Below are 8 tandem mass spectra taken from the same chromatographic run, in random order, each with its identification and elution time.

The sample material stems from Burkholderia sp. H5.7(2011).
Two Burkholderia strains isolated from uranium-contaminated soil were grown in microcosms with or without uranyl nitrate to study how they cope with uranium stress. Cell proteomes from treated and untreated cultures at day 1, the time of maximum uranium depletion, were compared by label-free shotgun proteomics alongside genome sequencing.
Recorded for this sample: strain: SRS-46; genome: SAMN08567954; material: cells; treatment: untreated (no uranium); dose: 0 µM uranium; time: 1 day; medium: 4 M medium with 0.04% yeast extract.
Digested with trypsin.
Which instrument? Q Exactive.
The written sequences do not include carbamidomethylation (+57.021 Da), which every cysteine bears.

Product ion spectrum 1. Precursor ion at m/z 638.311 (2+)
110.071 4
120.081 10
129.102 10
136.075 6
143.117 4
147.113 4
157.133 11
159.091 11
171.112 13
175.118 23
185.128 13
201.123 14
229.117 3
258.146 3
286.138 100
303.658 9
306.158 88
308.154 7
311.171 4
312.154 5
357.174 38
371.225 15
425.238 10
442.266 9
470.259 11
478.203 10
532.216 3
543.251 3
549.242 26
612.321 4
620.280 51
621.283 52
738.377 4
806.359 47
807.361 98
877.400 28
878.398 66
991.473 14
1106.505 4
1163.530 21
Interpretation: IGDLAWAAGDMR
Conf.: 0.99
Annotated peaks: y(1)+ 175.118, y(2)+ 306.158, y(4)+ 478.203, y(5)+ 549.242, y(6)+ 620.280, y(7)+ 806.359, y(8)+ 877.400, b(2)+ 171.112, b(3)+ 286.138, b(5)+ 470.259, y(5)-NH3+ 532.216, a(2)+ 143.117, a(3)+ 258.146, a(5)+ 442.266, int. LA-CO 157.133, int. LA 185.128, int. DL-CO 201.123, int. DL 229.117, int. GDLA 357.174, W immonium 159.091
Eluted at 42.6 min

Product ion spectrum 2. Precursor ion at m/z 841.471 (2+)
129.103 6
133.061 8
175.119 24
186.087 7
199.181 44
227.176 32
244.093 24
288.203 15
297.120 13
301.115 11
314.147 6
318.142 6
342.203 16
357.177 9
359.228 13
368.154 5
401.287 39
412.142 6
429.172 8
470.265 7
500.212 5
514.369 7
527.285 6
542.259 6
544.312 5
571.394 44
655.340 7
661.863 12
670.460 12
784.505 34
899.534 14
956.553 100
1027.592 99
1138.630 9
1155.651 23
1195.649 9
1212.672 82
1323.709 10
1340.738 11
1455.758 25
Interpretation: LLDQGQAGDNVGILLR
Conf.: 0.99
Annotated peaks: y(1)+ 175.119, y(2)+ 288.203, y(3)+ 401.287, y(4)+ 514.369, y(5)+ 571.394, y(6)+ 670.460, y(7)+ 784.505, y(8)+ 899.534, y(9)+ 956.553, y(10)+ 1027.592, y(11)+ 1155.651, y(12)+ 1212.672, y(13)+ 1340.738, y(14)+ 1455.758, b(2)+ 227.176, b(3)+ 342.203, b(4)+ 470.265, b(5)+ 527.285, b(6)+ 655.340, y(11)-NH3+ 1138.630, y(12)-NH3+ 1195.649, y(13)-NH3+ 1323.709, y(13)-H2O++ 661.863, a(2)+ 199.181, int. QG 186.087, int. DQ 244.093, int. DQG 301.115, int. QGQ 314.147, int. LDQ 357.177, int. DQGQ 429.172
Eluted at 43.5 min

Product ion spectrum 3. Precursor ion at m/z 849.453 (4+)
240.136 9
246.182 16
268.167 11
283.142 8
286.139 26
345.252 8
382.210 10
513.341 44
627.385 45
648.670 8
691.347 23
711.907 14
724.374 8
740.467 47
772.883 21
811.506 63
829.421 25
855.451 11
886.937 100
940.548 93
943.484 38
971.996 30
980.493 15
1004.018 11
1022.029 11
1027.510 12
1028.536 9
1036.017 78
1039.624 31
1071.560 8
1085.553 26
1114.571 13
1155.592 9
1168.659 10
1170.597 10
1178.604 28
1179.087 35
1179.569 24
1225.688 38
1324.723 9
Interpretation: KLLM[+15.9949]PDRDNPGQYIDIGQVGEVEAINPAVVK
Conf.: 0.98
Annotated peaks: y(2)+ 246.182, y(3)+ 345.252, y(5)+ 513.341, y(6)+ 627.385, y(7)+ 740.467, y(8)+ 811.506, y(9)+ 940.548, y(10)+ 1039.624, y(11)+ 1168.659, y(12)+ 1225.688, y(20)++ 1071.560, b(12)++ 691.347, b(13)++ 772.883, b(14)++ 829.421, b(15)++ 886.937, b(16)++ 943.484, b(17)++ 971.996, b(18)++ 1036.017, b(19)++ 1085.553, b(21)++ 1178.604, b(10)-NH3+ 1179.569, b(18)-NH3++ 1027.510, int. PAV 268.167, int. PGQ 283.142, int. DIG 286.139, int. NPAV 382.210
Eluted at 47.4 min

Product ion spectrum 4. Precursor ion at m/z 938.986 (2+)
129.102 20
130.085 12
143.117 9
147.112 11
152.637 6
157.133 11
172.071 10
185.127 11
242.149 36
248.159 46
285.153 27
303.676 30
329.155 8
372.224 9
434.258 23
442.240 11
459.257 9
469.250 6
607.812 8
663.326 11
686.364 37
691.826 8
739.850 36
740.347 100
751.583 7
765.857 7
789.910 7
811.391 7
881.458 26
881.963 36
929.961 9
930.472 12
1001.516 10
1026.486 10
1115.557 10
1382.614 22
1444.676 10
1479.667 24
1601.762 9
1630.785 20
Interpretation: DGRLPFPAFNVNDSVTK
Conf.: 0.99
Annotated peaks: y(1)+ 147.112, y(2)+ 248.159, y(4)+ 434.258, y(6)+ 663.326, y(16)++ 881.458, b(3)+ 329.155, b(4)+ 442.240, b(6)+ 686.364, b(9)+ 1001.516, b(10)+ 1115.557, b(11)++ 607.812, y(1)-H2O+ 129.102, y(1)-NH3+ 130.085, precursor-NH3++ 930.472, y(16)++ isotope 881.963
Eluted at 45.9 min

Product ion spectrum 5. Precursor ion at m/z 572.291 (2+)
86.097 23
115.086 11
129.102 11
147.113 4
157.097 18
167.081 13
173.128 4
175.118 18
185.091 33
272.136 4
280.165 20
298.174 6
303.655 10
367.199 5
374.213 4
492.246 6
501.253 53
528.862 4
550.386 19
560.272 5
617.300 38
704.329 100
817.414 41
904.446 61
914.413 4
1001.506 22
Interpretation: AAPSLSGGEAQR
Conf.: 0.99
Annotated peaks: y(1)+ 175.118, y(3)+ 374.213, y(5)+ 560.272, y(6)+ 617.300, y(7)+ 704.329, y(8)+ 817.414, y(9)+ 904.446, y(10)+ 1001.506, y(10)++ 501.253, y(10)-H2O++ 492.246, a(2)+ 115.086, int. PS-CO 157.097, int. PS-H2O 167.081, int. PS 185.091, int. PSL-H2O 280.165, int. PSL 298.174, L/I immonium 86.097
Eluted at 23.0 min

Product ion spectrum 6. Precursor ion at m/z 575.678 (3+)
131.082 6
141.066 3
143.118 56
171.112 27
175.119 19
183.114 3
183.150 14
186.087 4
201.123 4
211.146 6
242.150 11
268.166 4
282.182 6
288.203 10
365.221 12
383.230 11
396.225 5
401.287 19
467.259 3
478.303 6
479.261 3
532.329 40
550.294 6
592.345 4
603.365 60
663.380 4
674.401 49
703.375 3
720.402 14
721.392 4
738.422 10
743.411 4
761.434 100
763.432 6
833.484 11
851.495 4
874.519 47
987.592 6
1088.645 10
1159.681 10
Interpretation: GIANPLATILSAAMLLR
Conf.: 0.99
Annotated peaks: y(1)+ 175.119, y(2)+ 288.203, y(3)+ 401.287, y(4)+ 532.329, y(5)+ 603.365, y(6)+ 674.401, y(7)+ 761.434, y(8)+ 874.519, y(9)+ 987.592, y(10)+ 1088.645, y(11)+ 1159.681, b(2)+ 171.112, b(3)+ 242.150, b(8)+ 738.422, b(9)+ 851.495, b(8)-H2O+ 720.402, b(8)-NH3+ 721.392, b(9)-H2O+ 833.484, a(2)+ 143.118, int. LS-H2O 183.114, int. PL-CO 183.150, int. AN 186.087, int. LS 201.123, int. PL 211.146, int. PLA 282.182, int. PLAT 383.230, int. IANP 396.225
Eluted at 63.1 min

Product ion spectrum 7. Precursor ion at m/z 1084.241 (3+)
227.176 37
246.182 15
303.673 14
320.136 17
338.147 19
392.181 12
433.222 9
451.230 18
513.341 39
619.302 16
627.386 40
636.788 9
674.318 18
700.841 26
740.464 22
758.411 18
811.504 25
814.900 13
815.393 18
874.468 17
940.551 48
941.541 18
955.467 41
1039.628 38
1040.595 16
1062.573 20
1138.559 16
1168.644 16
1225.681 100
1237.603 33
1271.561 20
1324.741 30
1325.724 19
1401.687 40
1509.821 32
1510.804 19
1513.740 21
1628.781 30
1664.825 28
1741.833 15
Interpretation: LLMPDRDNPGQYIDIGQVGEVEAINPAVVK
Conf.: 0.99
Annotated peaks: y(2)+ 246.182, y(5)+ 513.341, y(6)+ 627.386, y(7)+ 740.464, y(8)+ 811.504, y(9)+ 940.551, y(10)+ 1039.628, y(11)+ 1168.644, y(12)+ 1225.681, y(13)+ 1324.741, y(15)+ 1509.821, b(2)+ 227.176, b(8)+ 955.467, b(11)+ 1237.603, b(11)++ 619.302, b(12)++ 700.841, b(13)+ 1513.740, b(14)+ 1628.781, b(14)++ 814.900, b(15)+ 1741.833, y(20)-H2O++ 1062.573, int. YID 392.181, int. PGQYID 674.318
Eluted at 50.5 min

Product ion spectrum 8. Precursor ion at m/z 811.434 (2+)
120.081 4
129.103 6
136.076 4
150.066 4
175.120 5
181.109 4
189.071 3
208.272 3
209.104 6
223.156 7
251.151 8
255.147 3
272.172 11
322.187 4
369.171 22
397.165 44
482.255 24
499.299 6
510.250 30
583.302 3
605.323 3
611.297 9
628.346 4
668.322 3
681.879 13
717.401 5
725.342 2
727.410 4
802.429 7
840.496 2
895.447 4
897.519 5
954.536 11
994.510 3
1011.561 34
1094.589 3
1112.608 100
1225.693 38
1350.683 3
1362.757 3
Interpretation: GMAHITGGGLVENIPR
Conf.: 0.99
Annotated peaks: y(1)+ 175.120, y(2)+ 272.172, y(4)+ 499.299, y(5)+ 628.346, y(6)+ 727.410, y(7)+ 840.496, y(8)+ 897.519, y(9)+ 954.536, y(10)+ 1011.561, y(11)+ 1112.608, y(12)+ 1225.693, y(13)+ 1362.757, y(13)++ 681.879, y(14)++ 717.401, b(2)+ 189.071, b(4)+ 397.165, b(5)+ 510.250, b(6)+ 611.297, b(7)+ 668.322, b(8)+ 725.342, b(10)+ 895.447, b(11)+ 994.510, b(14)+ 1350.683, y(2)-NH3+ 255.147, y(11)-H2O+ 1094.589, a(4)+ 369.171, a(5)+ 482.255, a(6)+ 583.302, precursor-H2O++ 802.429, int. AH-CO 181.109, int. AH 209.104, int. HI-CO 223.156, int. HI 251.151, int. AHI 322.187
Eluted at 36.3 min